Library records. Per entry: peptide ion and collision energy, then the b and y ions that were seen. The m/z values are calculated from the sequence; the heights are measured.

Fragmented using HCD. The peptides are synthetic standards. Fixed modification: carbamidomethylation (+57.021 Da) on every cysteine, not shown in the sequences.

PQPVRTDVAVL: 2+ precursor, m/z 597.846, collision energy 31
132.102 : 0.050 y1+
226.119 : 0.460 b2+
231.170 : 0.070 y2+
397.711 : 0.080 b7++
447.246 : 0.100 b8++
482.764 : 0.170 b9++
532.298 : 0.050 b10++
794.416 : 0.050 b7+
893.484 : 0.070 b8+
964.521 : 0.340 b9+
969.573 : 1.000 y9+
1063.589 : 0.060 b10+

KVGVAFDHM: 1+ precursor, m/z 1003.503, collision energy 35
228.171 : 0.050 b2+
285.192 : 0.040 b3+
287.117 : 1.000 y2+
384.261 : 0.140 b4+
402.144 : 0.420 y3+
455.298 : 0.180 b5+
549.213 : 0.430 y4+
602.366 : 0.230 b6+
620.250 : 0.570 y5+
717.393 : 0.660 b7+
719.318 : 0.110 y6+
776.340 : 0.510 y7+
854.452 : 0.410 b8+
875.408 : 0.150 y8+

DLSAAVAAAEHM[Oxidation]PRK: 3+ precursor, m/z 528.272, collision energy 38
147.113 : 0.797 y1+
229.118 : 1.000 b2+
316.150 : 0.165 b3+
342.684 : 0.127 y5++
387.187 : 0.051 b4+
400.267 : 0.519 y3+
407.205 : 0.063 y6++
442.724 : 0.203 y7++
458.225 : 0.038 b5+
478.243 : 0.430 y8++
513.761 : 0.583 y9++
547.302 : 0.291 y4+
563.295 : 0.316 y10++
598.814 : 0.304 y11++
634.332 : 0.139 y12++
677.848 : 0.253 y13++
684.361 : 0.443 y5+
813.404 : 0.253 y6+
884.441 : 0.354 y7+
955.478 : 0.392 y8+
1026.515 : 0.468 y9+
1125.583 : 0.076 y10+

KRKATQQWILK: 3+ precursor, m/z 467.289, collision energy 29
147.113 : 0.670 y1+
242.671 : 0.020 b4++
260.197 : 0.360 y2+
285.203 : 0.020 b2+
293.195 : 0.080 b5++
357.224 : 0.130 b6++
373.281 : 0.080 y3+
413.298 : 0.020 b3+
421.254 : 0.180 b7++
458.766 : 0.050 y7++
484.335 : 0.030 b4+
514.293 : 0.790 b8++
558.332 : 0.030 y9++
559.360 : 0.160 y4+
570.835 : 1.000 b9++
585.383 : 0.020 b5+
627.378 : 0.450 b10++
636.383 : 0.100 y10++
687.419 : 0.110 y5+
713.442 : 0.040 b6+
815.477 : 0.040 y6+
841.500 : 0.040 b7+
1027.580 : 0.030 b8+
1140.664 : 0.010 b9+

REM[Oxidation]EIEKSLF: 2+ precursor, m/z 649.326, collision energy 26
279.170 : 0.111 y2+
510.245 : 0.667 b8++
566.787 : 1.000 b9++
675.313 : 0.222 b5+
804.356 : 0.444 b6+
932.451 : 0.222 b7+

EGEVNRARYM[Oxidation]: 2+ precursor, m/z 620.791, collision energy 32
166.053 : 0.500 y1+
187.071 : 0.107 b2+
316.114 : 0.357 b3+
329.117 : 0.214 y2+
456.736 : 0.714 b8++
463.237 : 0.214 y7++
485.218 : 0.071 y3+
538.268 : 0.322 b9++
556.269 : 1.000 y9++
685.326 : 0.107 b6+
756.363 : 0.143 b7+

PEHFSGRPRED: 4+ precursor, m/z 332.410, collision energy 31
134.045 : 0.030 y1+
182.584 : 0.140 b3++
227.103 : 0.020 b2+
258.624 : 0.010 y4++
336.675 : 0.020 y5++
364.162 : 0.160 b3+
365.186 : 0.140 y6++
367.513 : 0.280 y9+++
408.702 : 1.000 y7++
410.527 : 0.020 y10+++
419.188 : 0.020 y3+
482.236 : 0.850 y8++
516.241 : 0.250 y4+
550.765 : 0.040 y9++

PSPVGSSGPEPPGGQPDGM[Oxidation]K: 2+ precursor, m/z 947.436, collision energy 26
185.092 : 0.030 b2+
282.145 : 0.010 b3+
294.148 : 0.020 y2+
351.170 : 0.140 y3+
381.213 : 0.110 b4+
438.235 : 0.050 b5+
525.267 : 0.060 b6+
563.249 : 0.240 y5+
612.299 : 0.060 b7+
669.320 : 0.060 b8+
691.308 : 0.020 y6+
748.329 : 0.030 y7+
757.333 : 0.050 y16++
805.351 : 0.040 y8+
855.394 : 1.000 y18++
895.416 : 0.450 b10+
898.910 : 0.150 y19++
902.404 : 0.070 y9+
992.468 : 0.030 b11+
999.456 : 0.780 y10+
1146.543 : 0.020 b13+
1203.564 : 0.020 b14+
1225.552 : 0.150 y12+
1282.573 : 0.170 y13+
1331.623 : 0.150 b15+
1369.605 : 0.100 y14+
1456.637 : 0.060 y15+
1513.659 : 0.130 y16+
1543.702 : 0.070 b17+

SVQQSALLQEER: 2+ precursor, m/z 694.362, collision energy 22
175.119 : 0.070 y1+
187.108 : 0.180 b2+
304.162 : 0.100 y2+
315.166 : 0.300 b3+
433.204 : 0.230 y3+
443.225 : 0.160 b4+
473.254 : 0.020 y8++
530.257 : 0.160 b5+
537.283 : 0.030 y9++
561.263 : 0.450 y4+
601.312 : 1.000 y10++
650.846 : 0.030 y11++
674.347 : 0.490 y5+
714.378 : 0.160 b7+
787.431 : 0.390 y6+
827.462 : 0.130 b8+
858.468 : 0.320 y7+
945.500 : 0.490 y8+
955.521 : 0.050 b9+
1073.559 : 0.430 y9+
1084.563 : 0.030 b10+
1201.617 : 0.120 y10+
1213.606 : 0.020 b11+

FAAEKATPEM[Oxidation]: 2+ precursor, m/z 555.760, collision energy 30
166.053 : 0.540 y1+
219.113 : 0.890 b2+
290.150 : 0.150 b3+
392.149 : 0.960 y3+
419.193 : 0.070 b4+
493.196 : 0.200 y4+
547.287 : 0.090 b5+
692.328 : 0.150 y6+
719.372 : 0.480 b7+
821.371 : 0.210 y7+
892.408 : 1.000 y8+
945.468 : 0.220 b9+
963.445 : 0.260 y9+